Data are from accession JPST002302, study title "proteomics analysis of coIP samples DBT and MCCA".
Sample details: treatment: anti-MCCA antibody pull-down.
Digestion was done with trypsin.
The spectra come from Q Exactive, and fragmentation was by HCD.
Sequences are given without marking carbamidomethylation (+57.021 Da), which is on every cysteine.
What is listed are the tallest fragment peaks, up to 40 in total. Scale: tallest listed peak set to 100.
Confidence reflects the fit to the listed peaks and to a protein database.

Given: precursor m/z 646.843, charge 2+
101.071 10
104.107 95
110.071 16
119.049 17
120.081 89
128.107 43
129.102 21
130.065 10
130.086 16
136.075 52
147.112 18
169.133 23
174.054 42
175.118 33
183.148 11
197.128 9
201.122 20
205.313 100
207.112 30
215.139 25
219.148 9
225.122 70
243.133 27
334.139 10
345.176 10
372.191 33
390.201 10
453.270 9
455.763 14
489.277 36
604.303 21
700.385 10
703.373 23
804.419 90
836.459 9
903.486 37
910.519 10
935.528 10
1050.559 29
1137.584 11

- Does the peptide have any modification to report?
  Yes - acetylation on the N-terminus.

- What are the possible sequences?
  (+42.01)-LSFVTVDSNLR
ID confidence: 0.85
Also possible: anything else (0.15)

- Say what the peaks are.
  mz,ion
120.081,imm. F
128.107,a1
175.118,y1
201.122,int(VT)
215.139,a2
225.122,b2-H2O
243.133,b2
372.191,b3-H2O
390.201,b3
604.303,y5
703.373,y6
804.419,b7
903.486,y8
1050.559,y9
1137.584,y10